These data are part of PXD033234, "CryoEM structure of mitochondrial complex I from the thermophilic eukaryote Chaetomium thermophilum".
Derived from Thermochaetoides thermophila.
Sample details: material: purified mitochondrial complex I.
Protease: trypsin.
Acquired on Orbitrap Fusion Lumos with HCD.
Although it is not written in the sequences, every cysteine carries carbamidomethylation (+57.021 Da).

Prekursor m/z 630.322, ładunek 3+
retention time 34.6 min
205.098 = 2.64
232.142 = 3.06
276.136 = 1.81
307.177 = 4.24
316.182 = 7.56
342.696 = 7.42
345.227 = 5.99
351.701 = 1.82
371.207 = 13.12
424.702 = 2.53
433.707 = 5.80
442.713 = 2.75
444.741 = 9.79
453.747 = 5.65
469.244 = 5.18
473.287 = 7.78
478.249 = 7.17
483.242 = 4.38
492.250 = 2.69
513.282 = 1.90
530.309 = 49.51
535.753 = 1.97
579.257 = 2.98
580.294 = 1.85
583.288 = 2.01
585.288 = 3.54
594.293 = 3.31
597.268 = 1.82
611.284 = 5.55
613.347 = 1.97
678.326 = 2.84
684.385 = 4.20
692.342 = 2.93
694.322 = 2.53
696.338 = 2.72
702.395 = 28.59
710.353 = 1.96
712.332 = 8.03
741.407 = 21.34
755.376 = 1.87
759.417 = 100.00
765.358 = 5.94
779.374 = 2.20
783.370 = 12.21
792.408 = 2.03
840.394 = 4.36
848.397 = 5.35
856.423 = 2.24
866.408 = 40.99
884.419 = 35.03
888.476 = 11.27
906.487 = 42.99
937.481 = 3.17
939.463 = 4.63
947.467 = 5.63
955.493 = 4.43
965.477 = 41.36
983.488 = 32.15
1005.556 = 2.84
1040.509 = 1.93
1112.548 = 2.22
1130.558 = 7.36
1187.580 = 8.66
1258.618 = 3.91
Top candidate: SSLGEHTATVFGATGQLGR
P(correct): 99%
Modifications: none
Calculated monoisotopic mass: 1887.9439 Da
Share of listed intensity explained: 90%
Bond coverage: 12 of 18
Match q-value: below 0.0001
Protein: NADH dehydrogenase (Ubiquinone)-like protein (CTHT_0048740, G0SB35)
Protein positions: 46-64
Taxon: Chaetomium thermophilum
Neutral mass: 1887.944 Da
Peak assignments: 232.14 = y2+; 345.23 = y3+; 473.29 = y4+; 530.31 = y5+; 316.18 = y6++; 702.40 = y7+; 351.70 = y7++; 759.42 = y8+; 906.49 = y9+; 453.75 = y9++; 1005.56 = y10+; 611.28 = b6+; 712.33 = b7+; 783.37 = b8+; 884.42 = b9+; 442.71 = b9++; 983.49 = b10+; 492.25 = b10++; 1130.56 = b11+; 1187.58 = b12+; 594.29 = b12++; 1258.62 = b13+; 513.28 = y5-NH3+; 613.35 = y6-H2O+; 307.18 = y6-H2O++; 684.39 = y7-H2O+; 342.70 = y7-H2O++; 741.41 = y8-H2O+; 371.21 = y8-H2O++; 888.48 = y9-H2O+; 444.74 = y9-H2O++; 792.41 = y16-H2O++; 694.32 = b7-H2O+; 765.36 = b8-H2O+; 866.41 = b9-H2O+; 433.71 = b9-H2O++; 965.48 = b10-H2O+; 483.24 = b10-H2O++; 1112.55 = b11-H2O+; 585.29 = b12-H2O++; 583.29 = a6+; 755.38 = a8+; 856.42 = a9+; 955.49 = a10+; 205.10 = int(FG); 276.14 = int(FGA)